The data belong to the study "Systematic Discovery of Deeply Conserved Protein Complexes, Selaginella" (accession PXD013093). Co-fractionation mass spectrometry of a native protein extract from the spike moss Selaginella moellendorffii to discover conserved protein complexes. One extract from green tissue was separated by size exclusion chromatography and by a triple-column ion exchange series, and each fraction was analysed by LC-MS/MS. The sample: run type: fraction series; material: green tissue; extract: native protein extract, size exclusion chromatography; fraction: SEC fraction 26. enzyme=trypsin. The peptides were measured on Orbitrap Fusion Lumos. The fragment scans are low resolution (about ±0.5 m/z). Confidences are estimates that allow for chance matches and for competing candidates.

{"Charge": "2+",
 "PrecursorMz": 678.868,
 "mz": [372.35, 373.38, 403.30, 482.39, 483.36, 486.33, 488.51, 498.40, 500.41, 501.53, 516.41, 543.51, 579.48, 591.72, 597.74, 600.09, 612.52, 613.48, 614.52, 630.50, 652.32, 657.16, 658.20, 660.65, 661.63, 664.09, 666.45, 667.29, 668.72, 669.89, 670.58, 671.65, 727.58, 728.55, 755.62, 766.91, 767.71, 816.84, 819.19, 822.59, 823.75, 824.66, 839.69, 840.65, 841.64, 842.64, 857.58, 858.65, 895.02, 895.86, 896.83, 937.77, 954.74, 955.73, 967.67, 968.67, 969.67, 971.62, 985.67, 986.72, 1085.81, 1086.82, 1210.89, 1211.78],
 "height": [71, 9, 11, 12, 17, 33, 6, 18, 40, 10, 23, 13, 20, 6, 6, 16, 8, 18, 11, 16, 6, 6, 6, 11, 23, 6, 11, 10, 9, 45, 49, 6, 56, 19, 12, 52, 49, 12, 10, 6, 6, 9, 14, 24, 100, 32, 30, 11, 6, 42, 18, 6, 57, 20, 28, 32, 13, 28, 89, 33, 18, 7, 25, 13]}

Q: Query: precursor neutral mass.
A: The expression (m/z − 1.00728) × 2 evaluates to 1355.721 Da.

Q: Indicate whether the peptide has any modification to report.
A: No, none to report.

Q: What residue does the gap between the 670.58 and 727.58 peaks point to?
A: The residue mass of glycine (G) is 57.02, which matches the gap of 57.00.

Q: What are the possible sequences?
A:
#1 GTLMINGGIQPQK (99%)

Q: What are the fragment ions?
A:
372.35 y3
500.41 y4
613.48 y5
670.58 y6
727.58 y7
841.64 y8
954.74 y9
1085.81 y10
543.51 y10^2+
600.09 y11^2+
403.30 b4
516.41 b5
630.50 b6
857.58 b9
985.67 b10
1210.89 b12
482.39 y4-H2O
483.36 y4-NH3
937.77 y9-NH3
498.40 b5-H2O
612.52 b6-H2O
839.69 b9-H2O
840.65 b9-NH3
967.67 b10-H2O
968.67 b10-NH3
488.51 a5
669.89 precursor-H2O^2+
373.38 y3 13C
501.53 y4 13C
671.65 y6 13C
728.55 y7 13C
842.64 y8 13C
858.65 b9 13C
955.73 y9 13C
969.67 b10-NH3 13C
986.72 b10 13C
1086.82 y10 13C
1211.78 b12 13C

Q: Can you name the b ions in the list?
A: b4, b5, b6, b9, b10 and b12.

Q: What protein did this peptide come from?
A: NADH:flavin oxidoreductase/NADH oxidase N-terminal domain-containing protein (SELMODRAFT_230186, D8QXN0), residues 303 to 315; the same sequence is also encoded elsewhere (other genes: 1).

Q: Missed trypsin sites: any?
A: It has none.